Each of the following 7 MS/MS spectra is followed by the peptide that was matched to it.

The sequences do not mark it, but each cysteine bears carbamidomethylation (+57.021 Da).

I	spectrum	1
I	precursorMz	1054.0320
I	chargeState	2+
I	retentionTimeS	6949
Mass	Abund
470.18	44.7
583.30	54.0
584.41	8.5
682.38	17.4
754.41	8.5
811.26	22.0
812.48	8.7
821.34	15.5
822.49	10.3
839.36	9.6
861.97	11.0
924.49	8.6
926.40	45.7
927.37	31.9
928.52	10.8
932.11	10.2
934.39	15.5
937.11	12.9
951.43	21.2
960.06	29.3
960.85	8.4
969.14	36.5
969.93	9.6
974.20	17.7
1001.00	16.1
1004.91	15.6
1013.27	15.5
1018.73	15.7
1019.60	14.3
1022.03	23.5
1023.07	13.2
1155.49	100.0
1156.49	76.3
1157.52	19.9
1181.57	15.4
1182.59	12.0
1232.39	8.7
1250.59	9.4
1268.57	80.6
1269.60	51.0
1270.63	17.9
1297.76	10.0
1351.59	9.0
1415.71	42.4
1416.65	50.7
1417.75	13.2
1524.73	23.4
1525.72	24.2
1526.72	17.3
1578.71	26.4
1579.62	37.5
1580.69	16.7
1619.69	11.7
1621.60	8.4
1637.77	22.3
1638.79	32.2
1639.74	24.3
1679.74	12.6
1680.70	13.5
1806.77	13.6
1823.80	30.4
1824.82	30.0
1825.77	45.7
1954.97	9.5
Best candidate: AVIGSTYM(+15.99)LTQDEVLWEK(+8.01)
ID confidence: secure, 99%
Marked peaks: {"470.18": "y3", "583.30": "y4", "584.41": "y4 M+1", "682.38": "y5", "811.26": "y6 or a8", "821.34": "b8-H2O", "822.49": "b8-H2O M+1", "839.36": "b8", "926.40": "y7", "927.37": "y7 M+1", "934.39": "b9-H2O", "960.06": "y16-H2O++", "969.14": "y16++", "1018.73": "y17++", "1155.49": "y9", "1156.49": "y9 M+1", "1181.57": "b11", "1182.59": "b11 M+1", "1250.59": "y10-H2O", "1268.57": "y10", "1269.60": "y10 M+1", "1415.71": "y11", "1524.73": "b14", "1525.72": "b14 M+1", "1578.71": "y12", "1619.69": "b15-H2O", "1637.77": "b15", "1679.74": "y13", "1680.70": "y13 M+1", "1806.77": "b16-NH3 or y15-NH3", "1823.80": "y15", "1824.82": "y15 M+1"}

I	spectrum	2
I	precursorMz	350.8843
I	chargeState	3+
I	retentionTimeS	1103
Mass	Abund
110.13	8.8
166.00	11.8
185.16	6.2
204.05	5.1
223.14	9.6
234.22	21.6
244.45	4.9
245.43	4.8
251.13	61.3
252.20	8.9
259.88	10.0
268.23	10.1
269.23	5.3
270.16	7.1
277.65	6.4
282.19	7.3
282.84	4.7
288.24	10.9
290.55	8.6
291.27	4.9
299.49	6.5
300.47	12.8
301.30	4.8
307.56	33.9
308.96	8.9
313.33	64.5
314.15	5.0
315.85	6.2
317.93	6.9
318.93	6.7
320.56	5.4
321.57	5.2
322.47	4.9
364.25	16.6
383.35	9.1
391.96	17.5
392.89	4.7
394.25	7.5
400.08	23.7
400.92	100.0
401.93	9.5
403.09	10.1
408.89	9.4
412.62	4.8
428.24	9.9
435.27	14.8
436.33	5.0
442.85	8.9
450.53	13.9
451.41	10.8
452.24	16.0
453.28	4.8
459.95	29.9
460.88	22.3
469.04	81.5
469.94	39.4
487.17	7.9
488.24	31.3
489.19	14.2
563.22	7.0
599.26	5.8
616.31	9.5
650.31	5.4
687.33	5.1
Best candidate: IHLAQSLHK(+4.03)
ID confidence: secure, 99%
Marked peaks: {"110.13": "Imm-H", "223.14": "a2", "251.13": "b2", "270.16": "y2-H2O", "282.19": "b5++", "288.24": "y2", "308.96": "y5++", "313.33": "y8+++", "364.25": "b3", "400.92": "y7++", "435.27": "b4", "436.33": "b4 M+1", "469.04": "y8++", "488.24": "y4", "616.31": "y5", "650.31": "b6", "687.33": "y6"}

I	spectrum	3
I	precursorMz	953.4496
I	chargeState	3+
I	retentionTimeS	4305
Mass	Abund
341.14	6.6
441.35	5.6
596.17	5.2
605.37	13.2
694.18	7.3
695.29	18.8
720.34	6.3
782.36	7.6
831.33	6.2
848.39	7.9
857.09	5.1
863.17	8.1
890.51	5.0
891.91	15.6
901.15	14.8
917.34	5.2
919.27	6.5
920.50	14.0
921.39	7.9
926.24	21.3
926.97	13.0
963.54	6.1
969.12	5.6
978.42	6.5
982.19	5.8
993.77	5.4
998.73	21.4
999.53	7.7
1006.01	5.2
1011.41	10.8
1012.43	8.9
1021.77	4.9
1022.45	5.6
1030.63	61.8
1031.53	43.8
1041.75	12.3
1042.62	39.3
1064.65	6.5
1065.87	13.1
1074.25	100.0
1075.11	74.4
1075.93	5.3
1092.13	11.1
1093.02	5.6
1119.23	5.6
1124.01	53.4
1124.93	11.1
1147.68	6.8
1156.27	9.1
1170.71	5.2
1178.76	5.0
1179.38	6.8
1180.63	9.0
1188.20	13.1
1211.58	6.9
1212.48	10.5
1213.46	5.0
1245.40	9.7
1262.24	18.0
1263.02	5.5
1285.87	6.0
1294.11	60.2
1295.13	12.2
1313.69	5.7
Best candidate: QGSPDQVSPVSEM(+15.99)TSTSLYQDK(+8.01)QEGK(+8.01)
ID confidence: secure, 99%
Marked peaks: {"341.14": "y3", "596.17": "b6-NH3", "605.37": "y5", "695.29": "b7-NH3", "720.34": "y6", "782.36": "b8-NH3", "831.33": "y7-NH3", "848.39": "y7", "863.17": "y23+++", "891.91": "y24+++", "978.42": "b10-NH3", "982.19": "y17++", "1006.01": "b19++", "1011.41": "y8", "1030.63": "y18++", "1074.25": "y19++", "1124.01": "y20++", "1245.40": "y22++", "1294.11": "y23++"}

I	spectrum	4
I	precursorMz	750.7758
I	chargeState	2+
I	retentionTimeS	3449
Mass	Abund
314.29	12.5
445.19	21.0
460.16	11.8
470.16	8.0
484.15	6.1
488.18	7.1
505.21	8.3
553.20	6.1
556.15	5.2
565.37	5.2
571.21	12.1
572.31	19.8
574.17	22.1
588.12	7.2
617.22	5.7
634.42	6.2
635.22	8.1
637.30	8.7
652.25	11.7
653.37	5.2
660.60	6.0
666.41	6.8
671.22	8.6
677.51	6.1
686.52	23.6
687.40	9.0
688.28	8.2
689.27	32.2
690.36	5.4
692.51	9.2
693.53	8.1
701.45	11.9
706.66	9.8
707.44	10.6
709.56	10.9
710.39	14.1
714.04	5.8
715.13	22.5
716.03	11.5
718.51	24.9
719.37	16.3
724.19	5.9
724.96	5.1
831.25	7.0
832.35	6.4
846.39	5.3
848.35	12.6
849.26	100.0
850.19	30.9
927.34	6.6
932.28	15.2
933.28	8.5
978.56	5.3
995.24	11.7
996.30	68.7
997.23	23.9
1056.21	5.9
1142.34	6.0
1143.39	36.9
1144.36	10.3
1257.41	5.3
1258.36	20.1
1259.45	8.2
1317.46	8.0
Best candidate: GANDFM(+15.99)CDEMER(+10.01)
ID confidence: secure, 99%
Marked peaks: {"314.29": "y2", "445.19": "y3", "488.18": "b5-NH3", "505.21": "b5", "556.15": "y4-H2O", "572.31": "y8++", "574.17": "y4", "635.22": "b6-NH3", "652.25": "b6", "653.37": "b6 M+1", "671.22": "y5-H2O", "689.27": "y5", "690.36": "y5 M+1", "831.25": "y6-H2O", "849.26": "y6", "850.19": "y6 M+1", "927.34": "b8", "996.30": "y7", "997.23": "y7 M+1", "1056.21": "b9", "1143.39": "y8", "1144.36": "y8 M+1", "1258.36": "y9", "1259.45": "y9 M+1"}

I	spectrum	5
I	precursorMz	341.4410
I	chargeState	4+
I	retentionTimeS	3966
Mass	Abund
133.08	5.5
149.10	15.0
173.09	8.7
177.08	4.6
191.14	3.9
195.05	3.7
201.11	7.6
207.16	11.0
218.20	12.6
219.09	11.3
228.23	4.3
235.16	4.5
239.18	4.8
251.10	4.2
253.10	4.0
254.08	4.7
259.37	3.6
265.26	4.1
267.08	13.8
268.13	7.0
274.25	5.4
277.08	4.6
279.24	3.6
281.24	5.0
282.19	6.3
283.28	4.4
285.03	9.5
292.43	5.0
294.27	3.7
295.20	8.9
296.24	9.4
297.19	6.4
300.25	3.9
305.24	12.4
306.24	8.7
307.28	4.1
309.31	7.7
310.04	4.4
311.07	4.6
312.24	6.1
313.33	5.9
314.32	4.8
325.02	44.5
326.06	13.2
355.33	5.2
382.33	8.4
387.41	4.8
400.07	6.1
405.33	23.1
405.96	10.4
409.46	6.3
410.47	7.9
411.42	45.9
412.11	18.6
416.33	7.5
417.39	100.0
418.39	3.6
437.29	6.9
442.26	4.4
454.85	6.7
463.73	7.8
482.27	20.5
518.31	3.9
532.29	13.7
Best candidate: IWHYTGSILHK(+8.01)
ID confidence: secure, 98%
Marked peaks: {"300.25": "b2", "382.33": "y7++", "405.33": "y3", "417.39": "y10+++", "437.29": "b3", "518.31": "y4", "532.29": "y9++"}

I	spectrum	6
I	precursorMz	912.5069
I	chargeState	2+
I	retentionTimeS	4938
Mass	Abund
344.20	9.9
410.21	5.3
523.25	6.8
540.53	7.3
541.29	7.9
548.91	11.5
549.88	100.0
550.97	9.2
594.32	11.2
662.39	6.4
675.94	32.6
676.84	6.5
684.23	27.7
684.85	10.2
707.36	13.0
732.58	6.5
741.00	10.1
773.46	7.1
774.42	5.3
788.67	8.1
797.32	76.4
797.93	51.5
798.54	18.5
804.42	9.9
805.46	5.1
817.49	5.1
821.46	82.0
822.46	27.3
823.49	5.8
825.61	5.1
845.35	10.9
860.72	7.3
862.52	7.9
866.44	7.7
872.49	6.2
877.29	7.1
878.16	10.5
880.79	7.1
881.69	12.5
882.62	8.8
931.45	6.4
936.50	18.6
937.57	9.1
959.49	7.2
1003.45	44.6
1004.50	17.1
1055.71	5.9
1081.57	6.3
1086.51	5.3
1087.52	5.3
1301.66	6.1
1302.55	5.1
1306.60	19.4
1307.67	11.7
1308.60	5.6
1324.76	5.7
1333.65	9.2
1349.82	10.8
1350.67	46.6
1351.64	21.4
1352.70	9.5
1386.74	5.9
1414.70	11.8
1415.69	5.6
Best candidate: TELLPGDR(+6.02)DNLAIQTR(+6.02)
ID confidence: secure, 99%
Marked peaks: {"344.20": "b3", "410.21": "y3", "523.25": "y4", "549.88": "y9++", "594.32": "y5", "684.23": "y12++", "707.36": "y6", "741.00": "y13++", "797.32": "y14++", "804.42": "y7-NH3", "805.46": "y7-NH3 M+1", "821.46": "y7", "822.46": "y7 M+1", "936.50": "y8", "937.57": "y8 M+1", "1003.45": "b9", "1004.50": "b9 M+1", "1081.57": "y9-NH3", "1301.66": "b12", "1302.55": "b12 M+1", "1350.67": "y12-NH3", "1351.64": "y12-NH3 M+1", "1386.74": "a13", "1414.70": "b13", "1415.69": "b13 M+1"}

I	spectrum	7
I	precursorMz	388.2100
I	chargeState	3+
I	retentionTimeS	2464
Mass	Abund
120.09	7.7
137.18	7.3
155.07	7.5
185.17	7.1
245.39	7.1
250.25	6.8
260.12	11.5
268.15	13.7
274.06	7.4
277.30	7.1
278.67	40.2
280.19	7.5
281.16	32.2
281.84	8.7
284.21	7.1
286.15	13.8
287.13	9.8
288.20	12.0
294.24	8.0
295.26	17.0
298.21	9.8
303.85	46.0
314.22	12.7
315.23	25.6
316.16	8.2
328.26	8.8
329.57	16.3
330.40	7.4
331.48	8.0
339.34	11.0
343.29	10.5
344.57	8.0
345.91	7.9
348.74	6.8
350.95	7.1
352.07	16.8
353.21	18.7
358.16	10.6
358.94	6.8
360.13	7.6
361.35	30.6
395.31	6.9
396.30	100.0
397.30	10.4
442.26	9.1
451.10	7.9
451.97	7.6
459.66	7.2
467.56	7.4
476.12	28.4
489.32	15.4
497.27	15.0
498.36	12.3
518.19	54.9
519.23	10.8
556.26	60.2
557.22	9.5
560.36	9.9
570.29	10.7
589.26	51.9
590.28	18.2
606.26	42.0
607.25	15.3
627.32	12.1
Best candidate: EVHLGACGALK(+8.01)
ID confidence: secure, 99%
Marked peaks: {"155.07": "y1", "250.25": "y2-H2O", "268.15": "y2", "278.67": "y5++", "295.26": "b6-H2O++", "314.22": "y6++", "339.34": "y3", "396.30": "y4", "397.30": "y4 M+1", "518.19": "b5-H2O", "519.23": "b5-H2O M+1", "556.26": "y5", "557.22": "y5 M+1", "589.26": "b6-H2O", "590.28": "b6-H2O M+1", "627.32": "y6"}

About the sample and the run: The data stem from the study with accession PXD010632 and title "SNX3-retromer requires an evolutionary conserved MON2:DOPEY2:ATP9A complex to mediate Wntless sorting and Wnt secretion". The sample originates from Homo sapiens. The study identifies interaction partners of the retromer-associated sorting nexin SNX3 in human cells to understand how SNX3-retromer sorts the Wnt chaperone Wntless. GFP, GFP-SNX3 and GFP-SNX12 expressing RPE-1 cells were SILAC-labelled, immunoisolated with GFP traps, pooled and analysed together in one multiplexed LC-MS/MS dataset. The sample: strain: RPE-1; material: cell lysate; extract: GFP nanotrap immunoprecipitation; silac channels: GFP (light), GFP-SNX3 (medium), GFP-SNX12 (heavy). The peptides come from proteins digested with trypsin. The measurements used LTQ Orbitrap Velos as the mass spectrometer and CID for fragmentation. Fragment tolerance: 0.5 m/z.